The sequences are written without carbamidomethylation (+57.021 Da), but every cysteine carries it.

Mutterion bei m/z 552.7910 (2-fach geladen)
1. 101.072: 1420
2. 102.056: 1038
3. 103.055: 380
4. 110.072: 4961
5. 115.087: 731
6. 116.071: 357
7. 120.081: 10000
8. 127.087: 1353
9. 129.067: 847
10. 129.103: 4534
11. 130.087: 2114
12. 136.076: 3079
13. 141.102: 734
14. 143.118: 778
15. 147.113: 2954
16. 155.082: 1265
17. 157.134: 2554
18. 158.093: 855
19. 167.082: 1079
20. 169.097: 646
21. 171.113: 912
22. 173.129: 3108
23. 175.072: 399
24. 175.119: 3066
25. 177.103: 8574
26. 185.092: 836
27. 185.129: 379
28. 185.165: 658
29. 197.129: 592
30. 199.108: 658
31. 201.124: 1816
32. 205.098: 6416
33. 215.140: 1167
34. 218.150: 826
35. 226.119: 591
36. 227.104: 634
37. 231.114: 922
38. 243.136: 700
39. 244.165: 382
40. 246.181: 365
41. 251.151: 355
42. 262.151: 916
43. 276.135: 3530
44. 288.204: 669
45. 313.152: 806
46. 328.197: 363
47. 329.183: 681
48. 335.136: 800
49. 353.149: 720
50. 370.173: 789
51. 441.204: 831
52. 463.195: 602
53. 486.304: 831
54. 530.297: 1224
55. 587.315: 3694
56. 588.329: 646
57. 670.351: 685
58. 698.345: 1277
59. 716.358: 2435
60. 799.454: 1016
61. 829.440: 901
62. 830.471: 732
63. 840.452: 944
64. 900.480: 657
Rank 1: GFAIEGPSQAK
Probability: 0.99
Elemental formula: C49H77N13O16 | Calculated mass: 1103.5611 Da | Precursor error: +5.7 ppm | Intensity explained: 65% | Cleavages seen: 7 of 10 | Protein: Filamin-B (FLNB, O75369) | Location: 583-593 | Neutral mass: 1103.567 Da | Order taken from the database: G1-F2, P7-Q9
Fragment annotation:
y1 147.113
y2 218.150
y5 530.297
y6 587.315
y7 716.358
y8 829.440
y9 900.480
b2 205.098
b3 276.135
y1-H2O 129.103
y1-NH3 130.087
y2-NH3 201.124
y3-H2O 328.197
y3-NH3 329.183
y7-H2O 698.345
a2 177.103
GP-CO internal 127.087
GP internal 155.082
AI-CO internal 157.134
PS-H2O internal 167.082
PS internal 185.092
AI internal 185.129
IE-CO internal 215.140
IE internal 243.136
PSQ internal 313.152
GPSQ internal 370.173
imm. Q 101.072
imm. E 102.056
imm. F 120.081

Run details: The specimen is from Homo sapiens. Sample details: strain: HUVEC (primary human umbilical vein endothelial cells); material: endothelial cells; treatment: interleukin 1-beta; extract: nuclear protein fraction; method: label-free DDA, Q Exactive. Note that fragmentation was by HCD.